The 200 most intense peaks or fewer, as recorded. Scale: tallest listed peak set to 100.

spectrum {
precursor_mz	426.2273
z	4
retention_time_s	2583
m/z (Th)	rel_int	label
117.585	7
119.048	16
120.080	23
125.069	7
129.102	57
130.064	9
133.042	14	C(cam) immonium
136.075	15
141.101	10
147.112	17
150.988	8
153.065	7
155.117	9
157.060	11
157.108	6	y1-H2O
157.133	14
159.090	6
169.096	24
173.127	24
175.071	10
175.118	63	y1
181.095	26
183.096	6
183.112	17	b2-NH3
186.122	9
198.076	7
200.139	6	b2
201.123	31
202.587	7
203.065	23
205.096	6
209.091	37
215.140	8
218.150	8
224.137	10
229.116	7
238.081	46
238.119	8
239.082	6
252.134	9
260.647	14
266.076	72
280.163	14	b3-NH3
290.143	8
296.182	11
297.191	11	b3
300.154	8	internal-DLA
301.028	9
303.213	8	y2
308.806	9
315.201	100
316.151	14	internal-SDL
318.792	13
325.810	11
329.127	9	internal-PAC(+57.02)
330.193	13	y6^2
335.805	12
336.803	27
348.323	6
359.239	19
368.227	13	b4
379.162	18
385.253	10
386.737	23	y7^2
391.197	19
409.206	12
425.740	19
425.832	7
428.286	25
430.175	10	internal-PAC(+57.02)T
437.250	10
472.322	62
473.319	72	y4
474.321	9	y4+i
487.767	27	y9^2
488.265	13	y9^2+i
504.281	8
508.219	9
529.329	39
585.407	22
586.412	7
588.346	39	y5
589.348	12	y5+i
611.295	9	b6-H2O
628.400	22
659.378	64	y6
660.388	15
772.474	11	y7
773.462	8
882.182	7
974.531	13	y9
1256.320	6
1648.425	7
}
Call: KAPAC(+57.02)TVSDLADGLKR
Match probability: 99%
Mods: carbamidomethylation on C5 | Monoisotopic mass: 1700.8880 Da | Precursor error: -4.6 ppm | Matched intensity: 30% | Backbone bonds with an ion: 10 of 15 | Species: Nitrospira moscoviensis | Observed mass: 1700.880 Da | Order taken from the database: K1-A2, C5-V7, S8-D9, G13-L14

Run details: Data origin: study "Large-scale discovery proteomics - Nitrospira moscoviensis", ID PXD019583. Sample: Nitrospira moscoviensis. Sample conditions: run type: fraction series; strain: M-1; genome: NZ_CP011801.1; material: cells; medium: NOB mineral salts medium with nitrite; setting: membrane bioreactor, steady state; extract: soluble protein fraction, high pH reversed-phase fractionated; fraction: high pH fraction 4. The peptides result from digestion with trypsin. Spectra were acquired on Q Exactive.